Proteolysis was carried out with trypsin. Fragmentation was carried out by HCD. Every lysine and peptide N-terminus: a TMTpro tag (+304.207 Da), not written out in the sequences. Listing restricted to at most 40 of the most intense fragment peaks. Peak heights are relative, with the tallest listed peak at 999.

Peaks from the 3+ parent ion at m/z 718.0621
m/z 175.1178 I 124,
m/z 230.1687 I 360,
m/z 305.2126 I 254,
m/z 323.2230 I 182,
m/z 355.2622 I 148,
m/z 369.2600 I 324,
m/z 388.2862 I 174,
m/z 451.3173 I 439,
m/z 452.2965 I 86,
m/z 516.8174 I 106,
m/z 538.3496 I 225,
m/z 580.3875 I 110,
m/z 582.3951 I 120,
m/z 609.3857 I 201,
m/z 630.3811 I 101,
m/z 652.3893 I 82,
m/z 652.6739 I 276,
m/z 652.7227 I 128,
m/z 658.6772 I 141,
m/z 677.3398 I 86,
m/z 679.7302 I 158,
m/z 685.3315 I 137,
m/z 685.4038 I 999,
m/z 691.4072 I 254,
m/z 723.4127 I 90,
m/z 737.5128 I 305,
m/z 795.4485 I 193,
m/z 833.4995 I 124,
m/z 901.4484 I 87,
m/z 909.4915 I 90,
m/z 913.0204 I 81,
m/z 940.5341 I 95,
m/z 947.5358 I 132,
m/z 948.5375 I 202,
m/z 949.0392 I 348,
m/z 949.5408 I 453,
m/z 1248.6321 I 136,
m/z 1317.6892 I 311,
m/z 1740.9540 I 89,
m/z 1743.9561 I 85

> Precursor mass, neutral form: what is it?
2151.164 Da, which is the difference m/z − 1.00728 multiplied by 3.

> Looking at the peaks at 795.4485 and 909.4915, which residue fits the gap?
The gap amounts to 114.0430; the matching residue is asparagine (N) at residue mass 114.0429.

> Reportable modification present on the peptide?
Yes. Mods: phosphorylation on S3.

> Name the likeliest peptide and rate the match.
KPS(ph)ELNGEASK (confidence 99%)

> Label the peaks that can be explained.
cleaved tag at 305.2126; b1++ at 369.2600; y1 at 451.3173; b3-H3PO4++ at 452.2965; b4-H3PO4++ at 516.8174; y2 at 538.3496; y3 at 609.3857; b6-H3PO4++ at 630.3811; prec-H3PO4+++ at 685.4038; b8-H3PO4++ at 723.4127; b1 at 737.5128; y5 at 795.4485; y6 at 909.4915; y10-H3PO4 at 1317.6892

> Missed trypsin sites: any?
It has none.

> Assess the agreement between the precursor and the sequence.
Taking 718.0659 as the calculated m/z, the error equals -5.3 ppm.

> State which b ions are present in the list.
b1.